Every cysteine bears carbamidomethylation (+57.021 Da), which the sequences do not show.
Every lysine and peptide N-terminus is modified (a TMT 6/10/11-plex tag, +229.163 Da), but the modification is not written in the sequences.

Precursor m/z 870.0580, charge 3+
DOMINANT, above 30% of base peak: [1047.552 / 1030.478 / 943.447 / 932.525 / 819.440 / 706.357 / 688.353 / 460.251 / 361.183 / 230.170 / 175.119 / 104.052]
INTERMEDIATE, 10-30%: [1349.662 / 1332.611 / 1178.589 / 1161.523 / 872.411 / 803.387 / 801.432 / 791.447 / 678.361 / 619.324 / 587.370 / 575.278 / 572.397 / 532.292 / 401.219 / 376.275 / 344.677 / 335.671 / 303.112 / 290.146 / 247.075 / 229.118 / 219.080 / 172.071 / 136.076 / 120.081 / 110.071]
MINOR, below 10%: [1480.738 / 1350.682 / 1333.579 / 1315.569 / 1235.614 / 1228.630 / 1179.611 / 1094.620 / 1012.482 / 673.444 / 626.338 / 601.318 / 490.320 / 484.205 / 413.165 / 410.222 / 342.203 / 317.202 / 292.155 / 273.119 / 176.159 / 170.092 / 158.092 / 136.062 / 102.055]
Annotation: 104.05 immonium M; 158.09 y1-NH3; 172.07 int. GN; 175.12 y1; 219.08 int. MS; 229.12 int. LD; 230.17 whole tag; 247.08 int. DM; 273.12 y2-NH3; 290.15 y2; 303.11 int. MGN; 317.20 b1; 342.20 int. LLD; 361.18 y3; 460.25 y4; 532.29 b3; 575.28 y5; 601.32 b4-H2O; 619.32 b4; 678.36 a5; 706.36 b5; 791.45 a6; 801.43 b6-H2O; 803.39 y7; 819.44 b6; 872.41 y8-H3PO4; 932.53 b7; 943.45 y9-H3PO4; 1030.48 y10-H3PO4; 1047.55 b8; 1161.52 y11-H3PO4; 1178.59 b9; 1235.61 b10; 1349.66 b11
Best match: SQSSSLLDMGNMSAS[Phospho]DLDVADR
Match confidence: 98%
Modified residues: phosphorylation on S15; Chemical formula: C98[13C]4H172N28[15N]O44PS2; Monoisotopic mass: 2607.1397 Da; Error: +4.8 ppm; Share of listed intensity explained: 72%; Bond coverage: 16 of 21; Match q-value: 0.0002; Precursor neutral mass: 2607.152 Da

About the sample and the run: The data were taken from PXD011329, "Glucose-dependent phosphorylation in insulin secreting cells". Species of origin: Rattus norvegicus. Sample details: strain: INS-1E; material: cell lysate; medium: Krebs-Ringer bicarbonate HEPES buffer; extract: TiO2 phosphopeptide-enriched; multiplexed conditions: high glucose 16.7 mM and low glucose 2.5 mM at 5, 30 and 60 min. Protein cleavage by trypsin. Spectra were acquired on LTQ Orbitrap Elite.